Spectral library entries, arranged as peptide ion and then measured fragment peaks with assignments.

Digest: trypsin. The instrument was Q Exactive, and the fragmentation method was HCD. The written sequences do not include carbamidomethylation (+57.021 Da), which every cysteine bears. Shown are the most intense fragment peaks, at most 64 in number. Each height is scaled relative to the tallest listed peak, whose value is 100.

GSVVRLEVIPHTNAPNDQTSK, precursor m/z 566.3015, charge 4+
```text
159.091[15.4]
159.113[40.5]
166.061[14.5]
171.149[22.2]
175.119[36.2]
187.108[15.4]
201.123[19.3]
207.125[19.4]
211.144[14.8]
212.103[35.9]
216.098[17.2]
219.149[32.4]
226.119[33.4] = b3-H2O
234.145[40.2] = y2
235.120[98.2]
235.143[17.7]
276.133[16.2]
297.193[26.1]
327.130[29.2] = internal-PND
335.193[34.9] = y3
365.185[15.2]
432.203[16.2]
446.225[35.8] = y4-NH3
455.191[16.0] = internal-PNDQ
463.250[22.7] = y4
498.302[21.5] = internal-VRLE
503.229[20.8]
521.245[38.4] = internal-PHTNA
549.284[19.0]
578.282[21.6] = y5
597.372[53.7]
606.780[14.5] = y11++
615.855[27.8]
620.860[15.0]
655.307[21.1] = y12++
661.388[15.5]
665.388[19.6]
668.020[29.1]
673.694[18.4] = y18+++
674.032[27.9] = y18+++ iso1
682.452[19.1]
684.405[14.9]
692.329[29.8] = y6
696.441[59.7]
700.714[16.8]
701.376[15.3]
710.455[71.6]
713.413[18.2]
741.422[37.7] = b7
756.352[16.3]
772.354[18.7] = y7-NH3
781.534[27.0]
789.374[100.0] = y7
808.455[42.1]
809.525[98.1]
819.944[14.5]
840.498[36.3] = b8
860.407[30.2] = y8
896.557[17.3]
944.564[15.7]
953.574[33.4] = b9
974.460[27.4] = y9
978.560[22.9]
1075.500[43.9] = y10
```
Match confidence: 99%